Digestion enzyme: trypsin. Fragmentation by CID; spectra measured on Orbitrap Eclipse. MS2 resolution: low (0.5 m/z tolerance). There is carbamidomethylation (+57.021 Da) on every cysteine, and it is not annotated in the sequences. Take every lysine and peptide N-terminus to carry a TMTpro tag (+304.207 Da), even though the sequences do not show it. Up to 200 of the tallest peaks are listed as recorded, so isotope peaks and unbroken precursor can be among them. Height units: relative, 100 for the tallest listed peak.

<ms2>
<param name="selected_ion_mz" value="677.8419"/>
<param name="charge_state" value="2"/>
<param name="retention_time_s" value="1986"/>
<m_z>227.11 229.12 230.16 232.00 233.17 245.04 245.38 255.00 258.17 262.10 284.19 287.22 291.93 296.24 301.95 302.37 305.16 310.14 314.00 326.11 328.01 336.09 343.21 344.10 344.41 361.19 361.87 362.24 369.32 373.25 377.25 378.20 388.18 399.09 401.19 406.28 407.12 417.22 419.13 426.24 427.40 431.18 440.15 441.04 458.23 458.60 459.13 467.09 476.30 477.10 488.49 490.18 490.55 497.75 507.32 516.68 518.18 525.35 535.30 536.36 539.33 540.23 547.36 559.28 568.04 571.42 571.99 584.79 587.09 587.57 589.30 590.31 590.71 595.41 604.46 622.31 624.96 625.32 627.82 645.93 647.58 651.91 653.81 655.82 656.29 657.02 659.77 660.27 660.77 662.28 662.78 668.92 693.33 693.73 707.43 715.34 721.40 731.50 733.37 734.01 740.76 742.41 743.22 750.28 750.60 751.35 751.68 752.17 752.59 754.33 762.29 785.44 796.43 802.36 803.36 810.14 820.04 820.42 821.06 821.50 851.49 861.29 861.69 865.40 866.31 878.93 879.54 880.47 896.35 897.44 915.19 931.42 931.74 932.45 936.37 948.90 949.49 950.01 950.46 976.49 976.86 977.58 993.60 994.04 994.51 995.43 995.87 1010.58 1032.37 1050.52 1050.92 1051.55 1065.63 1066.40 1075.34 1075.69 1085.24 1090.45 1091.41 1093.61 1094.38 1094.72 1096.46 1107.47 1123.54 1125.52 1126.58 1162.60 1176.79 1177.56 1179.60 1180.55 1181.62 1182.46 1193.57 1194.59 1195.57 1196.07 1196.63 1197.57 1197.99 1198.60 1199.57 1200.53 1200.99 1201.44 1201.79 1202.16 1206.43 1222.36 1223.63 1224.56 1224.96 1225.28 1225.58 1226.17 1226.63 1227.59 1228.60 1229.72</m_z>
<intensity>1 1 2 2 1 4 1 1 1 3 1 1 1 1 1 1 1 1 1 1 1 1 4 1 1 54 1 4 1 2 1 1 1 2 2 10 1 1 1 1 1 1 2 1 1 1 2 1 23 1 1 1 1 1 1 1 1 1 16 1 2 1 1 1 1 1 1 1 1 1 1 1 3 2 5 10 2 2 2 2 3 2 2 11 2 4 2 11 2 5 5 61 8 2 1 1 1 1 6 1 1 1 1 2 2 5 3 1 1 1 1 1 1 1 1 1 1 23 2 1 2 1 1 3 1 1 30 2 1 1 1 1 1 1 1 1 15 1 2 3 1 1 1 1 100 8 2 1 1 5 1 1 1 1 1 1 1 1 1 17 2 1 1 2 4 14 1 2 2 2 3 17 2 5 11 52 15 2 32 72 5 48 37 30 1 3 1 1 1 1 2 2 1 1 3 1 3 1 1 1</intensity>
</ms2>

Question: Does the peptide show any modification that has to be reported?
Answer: No, nothing to report.

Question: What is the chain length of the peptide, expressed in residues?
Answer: Length: 10 residues.

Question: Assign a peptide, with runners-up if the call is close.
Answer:
  TESAGEDVSR (99%)

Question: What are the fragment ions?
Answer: {"262.10": "y2", "343.21": "y3-H2O", "361.19": "y3", "406.28": "b1", "407.12": "b1 iso1", "476.30": "y4", "535.30": "b2", "536.36": "b2 iso1", "604.46": "b3-H2O", "622.31": "b3", "662.28": "y6", "668.92": "parent-H2O 2+", "693.33": "b4", "733.37": "y7", "820.42": "y8", "879.54": "b6", "880.47": "b6 iso1", "949.49": "y9", "976.49": "b7-H2O", "994.51": "b7", "995.43": "b7 iso1", "1093.61": "b8", "1180.55": "b9", "1181.62": "b9 iso1"}

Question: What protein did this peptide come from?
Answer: Chromosome (Plasmid) partitioning protein ParA (KY5_4057c, A0A291QC95), residues 20 to 29.